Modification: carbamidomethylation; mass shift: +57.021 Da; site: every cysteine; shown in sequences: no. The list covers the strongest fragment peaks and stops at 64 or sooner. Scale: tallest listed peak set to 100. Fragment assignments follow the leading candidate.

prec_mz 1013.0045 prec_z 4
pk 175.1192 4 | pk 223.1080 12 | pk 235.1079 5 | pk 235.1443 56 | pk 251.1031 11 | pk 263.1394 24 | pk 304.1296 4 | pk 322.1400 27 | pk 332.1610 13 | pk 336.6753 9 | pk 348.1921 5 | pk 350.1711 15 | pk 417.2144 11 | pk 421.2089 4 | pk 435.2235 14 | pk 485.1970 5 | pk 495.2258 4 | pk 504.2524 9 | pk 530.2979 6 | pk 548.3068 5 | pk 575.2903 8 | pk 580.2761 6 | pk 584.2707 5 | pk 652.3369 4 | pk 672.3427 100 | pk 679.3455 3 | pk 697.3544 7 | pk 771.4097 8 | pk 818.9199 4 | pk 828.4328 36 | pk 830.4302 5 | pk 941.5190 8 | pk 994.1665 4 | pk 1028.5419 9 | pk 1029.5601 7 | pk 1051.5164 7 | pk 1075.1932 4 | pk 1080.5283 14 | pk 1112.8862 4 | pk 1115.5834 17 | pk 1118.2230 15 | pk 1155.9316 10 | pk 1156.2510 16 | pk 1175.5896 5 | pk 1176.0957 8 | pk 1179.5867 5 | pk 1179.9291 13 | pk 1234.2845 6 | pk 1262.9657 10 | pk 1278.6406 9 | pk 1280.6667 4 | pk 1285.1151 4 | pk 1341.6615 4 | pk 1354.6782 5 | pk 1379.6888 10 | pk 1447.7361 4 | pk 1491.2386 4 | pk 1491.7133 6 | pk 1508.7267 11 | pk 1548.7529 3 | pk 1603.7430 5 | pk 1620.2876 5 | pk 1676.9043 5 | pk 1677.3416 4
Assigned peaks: 175.12 y1, 223.11 int. SY-CO, 235.11 int. YA, 235.14 a2, 251.10 int. SY, 263.14 b2, 304.13 int. SYA-H2O, 322.14 int. SYA, 332.16 b3-H2O, 336.68 y7++, 348.19 int. YAL, 350.17 b3, 417.21 y4, 421.21 int. VSYA, 435.22 int. SYAL, 495.23 b4-H2O, 504.25 y5, 575.29 y6, 584.27 b5, 672.34 y7, 679.35 b6-H2O, 697.35 b6, 771.41 y8, 818.92 y16++, 828.43 y9, 941.52 y10, 994.17 y28+++, 1028.54 y11, 1051.52 y30+++, 1080.53 y31+++, 1115.58 y12, 1118.22 y32+++, 1175.59 y22++, 1176.10 y22++ iso1, 1179.59 y34+++, 1179.93 y34+++ iso1, 1262.97 y36+++, 1278.64 y13, 1379.69 y14, 1491.71 y15-NH3, 1508.73 y15, 1620.29 y31++
Suggested sequence: YVSYALLSGDSSVLEDRCLNGLKETYSSLGVPASGNAR (confidence 0.99)
Modified residues: only the fixed ones
Mass error: +1.0 ppm
Share of listed intensity explained: 82%
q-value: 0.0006
Measured neutral mass: 4047.989 Da
Order not fixed by the main ion series: Y1-V2, G9-D10, S11-D16, R17-L22, G35-A37

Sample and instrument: The enzyme used for digestion was trypsin. Analysis was carried out on Q Exactive.